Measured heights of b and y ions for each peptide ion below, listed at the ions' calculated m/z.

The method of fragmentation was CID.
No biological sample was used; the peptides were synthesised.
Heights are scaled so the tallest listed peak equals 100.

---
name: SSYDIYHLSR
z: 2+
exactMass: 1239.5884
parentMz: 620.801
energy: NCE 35
peakList:
  - mz: 175.07
    intensity: 1
    ion: "b2+"
  - mz: 175.12
    intensity: 1
    ion: "y1+"
  - mz: 262.15
    intensity: 14
    ion: "y2+"
  - mz: 338.13
    intensity: 4
    ion: "b3+"
  - mz: 338.18
    intensity: 4
    ion: "y5++"
  - mz: 375.24
    intensity: 21
    ion: "y3+"
  - mz: 394.72
    intensity: 6
    ion: "y6++"
  - mz: 452.24
    intensity: 10
    ion: "y7++"
  - mz: 453.16
    intensity: 29
    ion: "b4+"
  - mz: 490.23
    intensity: 1
    ion: "b8++"
  - mz: 512.29
    intensity: 58
    ion: "y4+"
  - mz: 533.75
    intensity: 61
    ion: "b9++"
  - mz: 533.77
    intensity: 61
    ion: "y8++"
  - mz: 566.25
    intensity: 14
    ion: "b5+"
  - mz: 577.29
    intensity: 12
    ion: "y9++"
  - mz: 675.36
    intensity: 100
    ion: "y5+"
  - mz: 729.31
    intensity: 5
    ion: "b6+"
  - mz: 788.44
    intensity: 30
    ion: "y6+"
  - mz: 866.37
    intensity: 15
    ion: "b7+"
  - mz: 903.47
    intensity: 31
    ion: "y7+"
  - mz: 979.45
    intensity: 19
    ion: "b8+"
  - mz: 1066.48
    intensity: 15
    ion: "b9+"
  - mz: 1066.53
    intensity: 15
    ion: "y8+"
  - mz: 1153.56
    intensity: 1
    ion: "y9+"

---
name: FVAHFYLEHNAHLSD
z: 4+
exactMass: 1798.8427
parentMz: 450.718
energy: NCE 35
peakList:
  - mz: 134.04
    intensity: 1
    ion: "y1+"
  - mz: 221.08
    intensity: 2
    ion: "y2+"
  - mz: 228.12
    intensity: 1
    ion: "b4++"
  - mz: 236.11
    intensity: 1
    ion: "y4++"
  - mz: 247.14
    intensity: 5
    ion: "b2+"
  - mz: 265.12
    intensity: 1
    ion: "y7+++"
  - mz: 301.66
    intensity: 1
    ion: "b5++"
  - mz: 308.14
    intensity: 1
    ion: "y8+++"
  - mz: 318.18
    intensity: 1
    ion: "b3+"
  - mz: 328.65
    intensity: 1
    ion: "y6++"
  - mz: 334.16
    intensity: 1
    ion: "y3+"
  - mz: 382.19
    intensity: 2
    ion: "b9+++"
  - mz: 383.19
    intensity: 1
    ion: "b6++"
  - mz: 397.18
    intensity: 1
    ion: "y7++"
  - mz: 400.19
    intensity: 1
    ion: "y10+++"
  - mz: 420.20
    intensity: 1
    ion: "b10+++"
  - mz: 439.73
    intensity: 1
    ion: "b7++"
  - mz: 455.24
    intensity: 1
    ion: "b4+"
  - mz: 461.70
    intensity: 1
    ion: "y8++"
  - mz: 471.22
    intensity: 1
    ion: "y4+"
  - mz: 489.57
    intensity: 6
    ion: "b12+++"
  - mz: 494.90
    intensity: 4
    ion: "y12+++"
  - mz: 504.25
    intensity: 1
    ion: "b8++"
  - mz: 518.58
    intensity: 100
    ion: "y13+++"
  - mz: 527.27
    intensity: 3
    ion: "b13+++"
  - mz: 542.26
    intensity: 1
    ion: "y5+"
  - mz: 551.60
    intensity: 27
    ion: "y14+++"
  - mz: 556.28
    intensity: 11
    ion: "b14+++"
  - mz: 572.78
    intensity: 1
    ion: "b9++"
  - mz: 599.78
    intensity: 4
    ion: "y10++"
  - mz: 602.31
    intensity: 1
    ion: "b5+"
  - mz: 629.80
    intensity: 1
    ion: "b10++"
  - mz: 656.30
    intensity: 1
    ion: "y6+"
  - mz: 665.32
    intensity: 1
    ion: "b11++"
  - mz: 673.31
    intensity: 6
    ion: "y11++"
  - mz: 733.85
    intensity: 7
    ion: "b12++"
  - mz: 741.84
    intensity: 1
    ion: "y12++"
  - mz: 765.37
    intensity: 1
    ion: "b6+"
  - mz: 790.39
    intensity: 1
    ion: "b13++"
  - mz: 793.36
    intensity: 1
    ion: "y7+"
  - mz: 878.46
    intensity: 1
    ion: "b7+"
  - mz: 922.40
    intensity: 1
    ion: "y8+"
  - mz: 1007.50
    intensity: 1
    ion: "b8+"
  - mz: 1035.49
    intensity: 1
    ion: "y9+"
  - mz: 1329.64
    intensity: 1
    ion: "b11+"

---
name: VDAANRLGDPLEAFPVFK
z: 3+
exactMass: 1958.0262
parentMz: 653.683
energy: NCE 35
peakList:
  - mz: 197.13
    intensity: 1
    ion: "y3++"
  - mz: 215.10
    intensity: 6
    ion: "b2+"
  - mz: 286.14
    intensity: 4
    ion: "b3+"
  - mz: 294.18
    intensity: 4
    ion: "y2+"
  - mz: 314.16
    intensity: 2
    ion: "b6++"
  - mz: 319.19
    intensity: 2
    ion: "y5++"
  - mz: 354.71
    intensity: 1
    ion: "y6++"
  - mz: 357.18
    intensity: 6
    ion: "b4+"
  - mz: 393.25
    intensity: 3
    ion: "y3+"
  - mz: 399.22
    intensity: 2
    ion: "b8++"
  - mz: 419.23
    intensity: 3
    ion: "y7++"
  - mz: 456.73
    intensity: 12
    ion: "b9++"
  - mz: 471.22
    intensity: 3
    ion: "b5+"
  - mz: 490.30
    intensity: 22
    ion: "y4+"
  - mz: 505.26
    intensity: 13
    ion: "b10++"
  - mz: 524.30
    intensity: 67
    ion: "y9++"
  - mz: 561.80
    intensity: 26
    ion: "b11++"
  - mz: 581.81
    intensity: 19
    ion: "y10++"
  - mz: 610.32
    intensity: 13
    ion: "y11++"
  - mz: 626.32
    intensity: 73
    ion: "b12++"
  - mz: 627.32
    intensity: 23
    ion: "b6+"
  - mz: 637.37
    intensity: 47
    ion: "y5+"
  - mz: 661.84
    intensity: 6
    ion: "b13++"
  - mz: 666.86
    intensity: 5
    ion: "y12++"
  - mz: 708.41
    intensity: 48
    ion: "y6+"
  - mz: 735.37
    intensity: 13
    ion: "b14++"
  - mz: 740.40
    intensity: 7
    ion: "b7+"
  - mz: 744.91
    intensity: 4
    ion: "y13++"
  - mz: 797.43
    intensity: 11
    ion: "b8+"
  - mz: 801.94
    intensity: 34
    ion: "y14++"
  - mz: 833.43
    intensity: 7
    ion: "b16++"
  - mz: 837.45
    intensity: 100
    ion: "y7+"
  - mz: 837.45
    intensity: 100
    ion: "y15++"
  - mz: 872.97
    intensity: 92
    ion: "y16++"
  - mz: 906.97
    intensity: 8
    ion: "b17++"
  - mz: 912.45
    intensity: 50
    ion: "b9+"
  - mz: 930.49
    intensity: 34
    ion: "y17++"
  - mz: 950.53
    intensity: 10
    ion: "y8+"
  - mz: 1009.51
    intensity: 4
    ion: "b10+"
  - mz: 1047.59
    intensity: 20
    ion: "y9+"
  - mz: 1122.59
    intensity: 4
    ion: "b11+"
  - mz: 1162.61
    intensity: 3
    ion: "y10+"
  - mz: 1219.64
    intensity: 2
    ion: "y11+"
  - mz: 1251.63
    intensity: 1
    ion: "b12+"
  - mz: 1322.67
    intensity: 1
    ion: "b13+"
  - mz: 1469.74
    intensity: 1
    ion: "b14+"

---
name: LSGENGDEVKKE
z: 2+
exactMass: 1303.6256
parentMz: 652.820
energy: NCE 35
peakList:
  - mz: 201.12
    intensity: 5
    ion: "b2+"
  - mz: 258.14
    intensity: 9
    ion: "b3+"
  - mz: 276.16
    intensity: 24
    ion: "y2+"
  - mz: 374.20
    intensity: 4
    ion: "y6++"
  - mz: 404.25
    intensity: 23
    ion: "y3+"
  - mz: 501.23
    intensity: 3
    ion: "b5+"
  - mz: 503.32
    intensity: 35
    ion: "y4+"
  - mz: 515.25
    intensity: 16
    ion: "b10++"
  - mz: 524.25
    intensity: 25
    ion: "y9++"
  - mz: 552.76
    intensity: 100
    ion: "y10++"
  - mz: 558.25
    intensity: 11
    ion: "b6+"
  - mz: 579.29
    intensity: 59
    ion: "b11++"
  - mz: 596.28
    intensity: 79
    ion: "y11++"
  - mz: 632.36
    intensity: 54
    ion: "y5+"
  - mz: 673.28
    intensity: 49
    ion: "b7+"
  - mz: 747.39
    intensity: 24
    ion: "y6+"
  - mz: 802.32
    intensity: 29
    ion: "b8+"
  - mz: 804.41
    intensity: 45
    ion: "y7+"
  - mz: 901.39
    intensity: 26
    ion: "b9+"
  - mz: 918.45
    intensity: 43
    ion: "y8+"
  - mz: 1029.48
    intensity: 24
    ion: "b10+"
  - mz: 1047.50
    intensity: 8
    ion: "y9+"
  - mz: 1104.52
    intensity: 13
    ion: "y10+"
  - mz: 1157.58
    intensity: 13
    ion: "b11+"

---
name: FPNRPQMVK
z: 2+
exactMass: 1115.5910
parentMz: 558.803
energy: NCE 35
peakList:
  - mz: 245.13
    intensity: 3
    ion: "b2+"
  - mz: 246.18
    intensity: 7
    ion: "y2+"
  - mz: 253.14
    intensity: 1
    ion: "y4++"
  - mz: 258.14
    intensity: 2
    ion: "b4++"
  - mz: 359.17
    intensity: 5
    ion: "b3+"
  - mz: 370.70
    intensity: 3
    ion: "b6++"
  - mz: 377.22
    intensity: 6
    ion: "y3+"
  - mz: 436.74
    intensity: 38
    ion: "y7++"
  - mz: 485.27
    intensity: 100
    ion: "y8++"
  - mz: 485.75
    intensity: 100
    ion: "b8++"
  - mz: 515.27
    intensity: 23
    ion: "b4+"
  - mz: 602.33
    intensity: 14
    ion: "y5+"
  - mz: 612.33
    intensity: 3
    ion: "b5+"
  - mz: 740.38
    intensity: 12
    ion: "b6+"
  - mz: 758.43
    intensity: 6
    ion: "y6+"
  - mz: 871.42
    intensity: 28
    ion: "b7+"
  - mz: 872.48
    intensity: 25
    ion: "y7+"
  - mz: 969.53
    intensity: 5
    ion: "y8+"
  - mz: 970.49
    intensity: 57
    ion: "b8+"

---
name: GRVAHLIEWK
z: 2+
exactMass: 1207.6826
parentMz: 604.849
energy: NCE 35
peakList:
  - mz: 214.13
    intensity: 2
    ion: "b2+"
  - mz: 261.15
    intensity: 1
    ion: "b5++"
  - mz: 313.20
    intensity: 2
    ion: "b3+"
  - mz: 317.69
    intensity: 5
    ion: "b6++"
  - mz: 333.19
    intensity: 44
    ion: "y2+"
  - mz: 374.23
    intensity: 9
    ion: "b7++"
  - mz: 384.24
    intensity: 4
    ion: "b4+"
  - mz: 413.23
    intensity: 1
    ion: "y6++"
  - mz: 438.76
    intensity: 38
    ion: "b8++"
  - mz: 462.23
    intensity: 10
    ion: "y3+"
  - mz: 498.29
    intensity: 2
    ion: "y8++"
  - mz: 521.29
    intensity: 18
    ion: "b5+"
  - mz: 531.80
    intensity: 22
    ion: "b9++"
  - mz: 575.32
    intensity: 12
    ion: "y4+"
  - mz: 576.34
    intensity: 15
    ion: "y9++"
  - mz: 634.38
    intensity: 15
    ion: "b6+"
  - mz: 688.40
    intensity: 7
    ion: "y5+"
  - mz: 747.46
    intensity: 38
    ion: "b7+"
  - mz: 825.46
    intensity: 5
    ion: "y6+"
  - mz: 876.51
    intensity: 100
    ion: "b8+"
  - mz: 896.50
    intensity: 2
    ion: "y7+"
  - mz: 995.57
    intensity: 4
    ion: "y8+"
  - mz: 1062.58
    intensity: 20
    ion: "b9+"

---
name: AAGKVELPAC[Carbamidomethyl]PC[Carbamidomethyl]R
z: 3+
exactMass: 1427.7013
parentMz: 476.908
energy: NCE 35
peakList:
  - mz: 143.08
    intensity: 1
    ion: "b2+"
  - mz: 164.60
    intensity: 1
    ion: "b4++"
  - mz: 168.08
    intensity: 1
    ion: "y2++"
  - mz: 175.12
    intensity: 2
    ion: "y1+"
  - mz: 200.10
    intensity: 1
    ion: "b3+"
  - mz: 214.14
    intensity: 1
    ion: "b5++"
  - mz: 216.60
    intensity: 11
    ion: "y3++"
  - mz: 278.66
    intensity: 1
    ion: "b6++"
  - mz: 296.62
    intensity: 23
    ion: "y4++"
  - mz: 328.20
    intensity: 2
    ion: "b4+"
  - mz: 332.14
    intensity: 1
    ion: "y5++"
  - mz: 335.15
    intensity: 8
    ion: "y2+"
  - mz: 335.20
    intensity: 8
    ion: "b7++"
  - mz: 380.67
    intensity: 96
    ion: "y6++"
  - mz: 383.73
    intensity: 34
    ion: "b8++"
  - mz: 419.25
    intensity: 31
    ion: "b9++"
  - mz: 432.20
    intensity: 100
    ion: "y3+"
  - mz: 437.21
    intensity: 15
    ion: "y7++"
  - mz: 499.26
    intensity: 58
    ion: "b10++"
  - mz: 501.73
    intensity: 1
    ion: "y8++"
  - mz: 551.26
    intensity: 2
    ion: "y9++"
  - mz: 556.31
    intensity: 12
    ion: "b6+"
  - mz: 592.23
    intensity: 43
    ion: "y4+"
  - mz: 627.80
    intensity: 2
    ion: "b12++"
  - mz: 643.82
    intensity: 35
    ion: "y11++"
  - mz: 663.27
    intensity: 13
    ion: "y5+"
  - mz: 669.39
    intensity: 65
    ion: "b7+"
  - mz: 679.34
    intensity: 5
    ion: "y12++"
  - mz: 760.32
    intensity: 10
    ion: "y6+"
  - mz: 766.45
    intensity: 1
    ion: "b8+"
  - mz: 837.48
    intensity: 14
    ion: "b9+"
  - mz: 873.41
    intensity: 1
    ion: "y7+"
  - mz: 997.51
    intensity: 4
    ion: "b10+"
  - mz: 1002.45
    intensity: 1
    ion: "y8+"

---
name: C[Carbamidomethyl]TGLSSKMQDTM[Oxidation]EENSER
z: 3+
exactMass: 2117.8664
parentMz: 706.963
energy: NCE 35
peakList:
  - mz: 253.12
    intensity: 1
    ion: "y4++"
  - mz: 262.09
    intensity: 9
    ion: "b2+"
  - mz: 304.16
    intensity: 1
    ion: "y2+"
  - mz: 319.11
    intensity: 11
    ion: "b3+"
  - mz: 382.16
    intensity: 1
    ion: "y6++"
  - mz: 391.19
    intensity: 4
    ion: "y3+"
  - mz: 432.19
    intensity: 10
    ion: "b4+"
  - mz: 433.20
    intensity: 2
    ion: "b8++"
  - mz: 455.68
    intensity: 10
    ion: "y7++"
  - mz: 497.23
    intensity: 4
    ion: "b9++"
  - mz: 505.24
    intensity: 8
    ion: "y4+"
  - mz: 506.21
    intensity: 6
    ion: "y8++"
  - mz: 519.22
    intensity: 4
    ion: "b5+"
  - mz: 554.74
    intensity: 4
    ion: "b10++"
  - mz: 563.72
    intensity: 3
    ion: "y9++"
  - mz: 605.27
    intensity: 5
    ion: "b11++"
  - mz: 606.26
    intensity: 2
    ion: "b6+"
  - mz: 627.75
    intensity: 4
    ion: "y10++"
  - mz: 634.28
    intensity: 12
    ion: "y5+"
  - mz: 678.78
    intensity: 5
    ion: "b12++"
  - mz: 693.27
    intensity: 4
    ion: "y11++"
  - mz: 734.35
    intensity: 4
    ion: "b7+"
  - mz: 743.30
    intensity: 5
    ion: "b13++"
  - mz: 757.32
    intensity: 4
    ion: "y12++"
  - mz: 763.32
    intensity: 21
    ion: "y6+"
  - mz: 800.83
    intensity: 24
    ion: "y13++"
  - mz: 807.83
    intensity: 2
    ion: "b14++"
  - mz: 844.35
    intensity: 100
    ion: "y14++"
  - mz: 864.85
    intensity: 3
    ion: "b15++"
  - mz: 865.39
    intensity: 4
    ion: "b8+"
  - mz: 900.89
    intensity: 18
    ion: "y15++"
  - mz: 908.36
    intensity: 2
    ion: "b16++"
  - mz: 910.36
    intensity: 8
    ion: "y7+"
  - mz: 993.45
    intensity: 4
    ion: "b9+"
  - mz: 1011.40
    intensity: 9
    ion: "y8+"
  - mz: 1108.48
    intensity: 4
    ion: "b10+"
  - mz: 1126.43
    intensity: 5
    ion: "y9+"
  - mz: 1209.52
    intensity: 2
    ion: "b11+"
  - mz: 1254.49
    intensity: 1
    ion: "y10+"
  - mz: 1356.56
    intensity: 1
    ion: "b12+"
  - mz: 1385.53
    intensity: 1
    ion: "y11+"
  - mz: 1513.63
    intensity: 1
    ion: "y12+"